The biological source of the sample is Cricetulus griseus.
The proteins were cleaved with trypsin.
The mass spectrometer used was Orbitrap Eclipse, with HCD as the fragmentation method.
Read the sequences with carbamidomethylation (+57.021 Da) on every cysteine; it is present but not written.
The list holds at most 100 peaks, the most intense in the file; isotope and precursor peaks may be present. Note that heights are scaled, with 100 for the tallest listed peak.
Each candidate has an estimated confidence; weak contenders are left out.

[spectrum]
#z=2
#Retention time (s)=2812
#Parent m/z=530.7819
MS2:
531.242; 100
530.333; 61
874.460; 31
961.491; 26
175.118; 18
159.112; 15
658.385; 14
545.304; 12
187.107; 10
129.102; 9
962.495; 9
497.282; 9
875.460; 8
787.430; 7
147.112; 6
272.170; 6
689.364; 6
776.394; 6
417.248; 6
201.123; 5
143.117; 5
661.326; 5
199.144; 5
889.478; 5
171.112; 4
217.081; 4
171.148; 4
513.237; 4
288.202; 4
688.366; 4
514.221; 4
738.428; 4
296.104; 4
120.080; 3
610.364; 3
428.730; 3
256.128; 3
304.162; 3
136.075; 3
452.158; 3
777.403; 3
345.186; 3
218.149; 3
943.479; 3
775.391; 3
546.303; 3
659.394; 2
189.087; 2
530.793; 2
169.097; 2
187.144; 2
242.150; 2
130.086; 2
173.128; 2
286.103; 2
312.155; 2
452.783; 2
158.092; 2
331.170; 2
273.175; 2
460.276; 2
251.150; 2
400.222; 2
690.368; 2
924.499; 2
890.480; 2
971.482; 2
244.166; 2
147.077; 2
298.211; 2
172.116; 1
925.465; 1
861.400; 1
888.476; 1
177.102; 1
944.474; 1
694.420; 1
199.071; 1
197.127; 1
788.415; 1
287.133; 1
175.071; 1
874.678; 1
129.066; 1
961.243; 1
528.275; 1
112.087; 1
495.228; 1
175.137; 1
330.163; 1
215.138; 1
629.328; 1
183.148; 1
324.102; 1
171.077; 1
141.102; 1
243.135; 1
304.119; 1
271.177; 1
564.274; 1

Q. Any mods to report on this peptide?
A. No, none to report.

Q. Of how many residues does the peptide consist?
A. Its length is 9 residues.

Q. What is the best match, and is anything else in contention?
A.
#1 VSSELQIER - confident, 99%

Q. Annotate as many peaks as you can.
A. 112.09 is immonium R-NH3, 147.08 is internal SS-CO, 158.09 is y1-NH3, 159.11 is a2, 169.10 is b2-H2O, 175.07 is internal SS, 175.12 is y1, 187.11 is b2, 189.09 is internal SE-CO, 199.07 is internal SE-H2O, 215.14 is internal EL-CO, 217.08 is internal SE, 242.15 is internal LQ, 243.14 is internal EL, 256.13 is b3-H2O, 287.13 is y2-NH3, 304.16 is y2, 312.16 is internal SEL-H2O, 330.16 is internal SEL, 400.22 is y3-NH3, 417.25 is y3, 428.73 is y7-H2O++, 528.28 is y4-NH3, 545.30 is y4, 546.30 is y4 isotope, 658.39 is y5, 659.39 is y5 isotope, 787.43 is y6, 874.46 is y7, 875.46 is y7 isotope, 943.48 is y8-H2O, 944.47 is y8-H2O isotope, 961.49 is y8, 962.50 is y8 isotope

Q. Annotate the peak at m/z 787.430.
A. Peak at m/z 787.430, assigned y6: the last 6 residues (ELQIER), charge 1+.

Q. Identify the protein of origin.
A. peptidylprolyl isomerase (Fkbp9, G3HMQ0), residues 32 to 40.